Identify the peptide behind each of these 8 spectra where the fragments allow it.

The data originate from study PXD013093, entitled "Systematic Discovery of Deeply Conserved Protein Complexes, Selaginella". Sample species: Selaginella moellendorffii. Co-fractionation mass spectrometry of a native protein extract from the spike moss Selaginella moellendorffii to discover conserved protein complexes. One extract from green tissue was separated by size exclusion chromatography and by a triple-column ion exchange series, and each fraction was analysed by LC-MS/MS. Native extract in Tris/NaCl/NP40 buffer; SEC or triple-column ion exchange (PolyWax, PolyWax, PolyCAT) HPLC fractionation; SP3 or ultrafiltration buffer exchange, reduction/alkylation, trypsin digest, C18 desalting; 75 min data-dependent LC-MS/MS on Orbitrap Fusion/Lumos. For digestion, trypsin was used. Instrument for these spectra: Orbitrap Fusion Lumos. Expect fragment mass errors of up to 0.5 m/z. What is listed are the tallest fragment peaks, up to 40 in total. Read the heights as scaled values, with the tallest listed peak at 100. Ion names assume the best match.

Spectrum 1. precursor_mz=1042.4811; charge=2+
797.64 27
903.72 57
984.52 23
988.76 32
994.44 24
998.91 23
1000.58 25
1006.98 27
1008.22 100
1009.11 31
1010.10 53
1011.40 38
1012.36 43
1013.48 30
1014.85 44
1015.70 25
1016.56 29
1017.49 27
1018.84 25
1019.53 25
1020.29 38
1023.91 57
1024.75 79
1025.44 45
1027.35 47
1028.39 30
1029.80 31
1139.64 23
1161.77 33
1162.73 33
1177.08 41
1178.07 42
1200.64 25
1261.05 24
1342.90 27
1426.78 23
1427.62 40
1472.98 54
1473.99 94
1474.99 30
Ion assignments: {"y8": 1014.85, "y9 +F": 1161.77, "y12 +PTI": 1472.98, "b10": 1139.64, "b8-H2O": 903.72, "y8 13C": 1015.70}
Putative peptide: GFYIEPTIFADVEDYM(+15.99)R picked at isotope +2 [35%]

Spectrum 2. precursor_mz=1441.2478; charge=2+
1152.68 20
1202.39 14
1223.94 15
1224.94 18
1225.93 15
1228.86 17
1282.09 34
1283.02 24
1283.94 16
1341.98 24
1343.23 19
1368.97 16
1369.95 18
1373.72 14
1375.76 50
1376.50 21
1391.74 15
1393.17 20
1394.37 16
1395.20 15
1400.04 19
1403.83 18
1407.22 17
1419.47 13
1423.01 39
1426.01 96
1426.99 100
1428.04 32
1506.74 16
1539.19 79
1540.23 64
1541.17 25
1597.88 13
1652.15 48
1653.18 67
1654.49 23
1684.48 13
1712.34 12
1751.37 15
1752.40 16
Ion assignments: {"y12": 1224.94, "y13 +G": 1282.09, "y14 +S": 1368.97, "y15 +G": 1426.01, "y16 +I": 1539.19, "y17 +I": 1652.15, "b12": 1228.86, "b13 +I": 1341.98, "y12 13C": 1225.93, "y13 13C": 1283.02, "y16 13C": 1540.23}
Putative peptide: SSSSEVPVENLVIIGSGPAGYTAAIYAAR picked at isotope +2 [55%]

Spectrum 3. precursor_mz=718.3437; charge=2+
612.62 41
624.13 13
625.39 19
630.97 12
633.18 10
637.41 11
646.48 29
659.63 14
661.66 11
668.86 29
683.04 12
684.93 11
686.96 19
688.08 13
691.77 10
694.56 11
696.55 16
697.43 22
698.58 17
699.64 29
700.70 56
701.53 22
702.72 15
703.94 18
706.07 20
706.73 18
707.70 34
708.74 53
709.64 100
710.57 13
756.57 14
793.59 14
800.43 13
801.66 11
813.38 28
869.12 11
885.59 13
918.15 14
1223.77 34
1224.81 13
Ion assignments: no assignments
Putative peptide: unidentified

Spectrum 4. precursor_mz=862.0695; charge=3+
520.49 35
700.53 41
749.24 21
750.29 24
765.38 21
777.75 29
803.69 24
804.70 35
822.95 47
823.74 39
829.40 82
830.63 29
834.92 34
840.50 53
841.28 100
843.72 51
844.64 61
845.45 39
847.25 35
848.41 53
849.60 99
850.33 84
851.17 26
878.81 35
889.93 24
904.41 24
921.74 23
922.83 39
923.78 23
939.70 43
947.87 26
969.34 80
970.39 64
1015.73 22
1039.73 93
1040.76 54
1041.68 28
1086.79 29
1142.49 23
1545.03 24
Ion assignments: {"y6": 700.53, "y7 +E": 829.40, "y9 +PI": 1039.73, "y9²⁺": 520.49, "y14²⁺": 822.95, "b8": 939.70, "b9 +F": 1086.79, "b13": 1545.03, "b8-H2O": 921.74, "y9 13C": 1040.76}
Putative peptide: QGLNYYSIFTNDQPIESYM(+15.99)AGR picked at isotope +1 [85%]
Backbone bonds with an ion: 5 of 21; Protein match: Cupin type-1 domain-containing protein (SELMODRAFT_159799, D8SZZ4); Residues: 339-360; Order not shown by the fragments: Q1-I8, T10-Q13, P14-I15, S17-R22

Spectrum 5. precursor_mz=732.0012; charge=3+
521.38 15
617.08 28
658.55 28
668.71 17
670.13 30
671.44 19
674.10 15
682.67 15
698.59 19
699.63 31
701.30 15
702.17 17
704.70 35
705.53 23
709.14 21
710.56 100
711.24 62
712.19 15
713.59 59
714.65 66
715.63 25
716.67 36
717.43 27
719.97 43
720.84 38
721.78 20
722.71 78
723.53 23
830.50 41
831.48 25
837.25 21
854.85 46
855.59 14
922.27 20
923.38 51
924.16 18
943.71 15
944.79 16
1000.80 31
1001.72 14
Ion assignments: {"y4": 521.38, "y5 +H": 658.55, "y7 +TA": 830.50, "y8 +L": 943.71, "y9 +G": 1000.80, "y12²⁺ +STM(+15.99)": 668.71, "y16²⁺": 854.85, "y17²⁺ +H": 923.38, "b13²⁺": 682.67, "b16²⁺ +TAH": 837.25, "b18-H2O²⁺": 922.27, "y7 13C": 831.48, "y9 13C": 1001.72}
Putative peptide: NAYHGMSPSTM(+15.99)GLTAHSTWK picked at isotope +1 [70%] or NAYHGM(+15.99)SPSTMGLTAHSTWK picked at isotope +1 [20%]
Localization is not certain.

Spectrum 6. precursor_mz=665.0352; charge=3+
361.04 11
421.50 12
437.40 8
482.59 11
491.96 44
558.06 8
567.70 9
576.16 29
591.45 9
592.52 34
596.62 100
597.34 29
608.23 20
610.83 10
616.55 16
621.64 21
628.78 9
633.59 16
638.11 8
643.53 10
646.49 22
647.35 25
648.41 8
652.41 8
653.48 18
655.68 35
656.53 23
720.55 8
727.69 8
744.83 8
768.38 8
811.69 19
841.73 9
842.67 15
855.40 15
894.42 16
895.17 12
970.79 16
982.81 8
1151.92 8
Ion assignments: {"y8": 841.73, "y12²⁺": 633.59, "y14²⁺ +LR": 768.38, "y15²⁺ +S": 811.69, "y16²⁺ +S": 855.40, "y17³⁺ +L": 608.23, "b8": 842.67, "y8²⁺ or b8²⁺": 421.50, "y11²⁺ or b11²⁺": 576.16, "y6 or b12-NH3²⁺": 616.55}
Putative peptide: GLLSSLRDPPDPQGITLGR picked at isotope +1 [75%]

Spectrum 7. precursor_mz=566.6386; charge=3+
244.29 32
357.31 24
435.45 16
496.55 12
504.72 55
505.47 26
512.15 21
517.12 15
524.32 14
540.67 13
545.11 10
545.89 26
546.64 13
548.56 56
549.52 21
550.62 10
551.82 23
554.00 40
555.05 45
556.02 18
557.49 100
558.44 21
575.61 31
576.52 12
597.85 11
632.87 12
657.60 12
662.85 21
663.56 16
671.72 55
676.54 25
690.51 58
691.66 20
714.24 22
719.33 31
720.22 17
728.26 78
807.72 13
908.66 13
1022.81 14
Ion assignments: {"y2 +PK": 244.29, "y3 +L": 357.31, "y5 +AF": 575.61, "y6 +D": 690.51, "y7 +W(+31.99)": 908.66, "y8 +N": 1022.81, "y8²⁺": 512.15, "b4": 435.45, "b5 +L": 548.56, "b6 +Q": 676.54, "b10²⁺": 597.85, "b11²⁺ +F": 671.72, "b12²⁺ +L": 728.26, "y5-H2O": 557.49, "b8²⁺ or y4": 504.72, "b5 13C": 549.52, "y5-H2O 13C": 558.44, "y5 13C": 576.52, "y6 13C": 691.66}
Putative peptide: AIHILQNW(+31.99)DAFLPK [90%]
Backbone bonds with an ion: 9 of 13; Order not shown by the fragments: A1-I4, P13-K14

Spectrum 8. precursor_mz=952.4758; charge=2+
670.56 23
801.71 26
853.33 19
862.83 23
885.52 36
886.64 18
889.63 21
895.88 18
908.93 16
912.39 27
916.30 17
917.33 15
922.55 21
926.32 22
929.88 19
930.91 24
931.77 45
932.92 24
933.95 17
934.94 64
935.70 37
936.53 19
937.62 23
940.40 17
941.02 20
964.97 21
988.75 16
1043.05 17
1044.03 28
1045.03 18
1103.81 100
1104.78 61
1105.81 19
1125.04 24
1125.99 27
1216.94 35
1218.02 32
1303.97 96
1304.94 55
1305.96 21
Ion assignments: {"y9": 931.77, "y10 +G": 988.75, "y11 +N(+0.98)": 1103.81, "y12 +L": 1216.94, "y13 +S": 1303.97, "b7": 801.71, "b6-H2O": 670.56, "y9 13C": 932.92, "y11 13C": 1104.78, "y12 13C": 1218.02, "y13 13C": 1304.94}
Putative peptide: EGDWISLN(+0.98)GTTGEVIVGR [40%]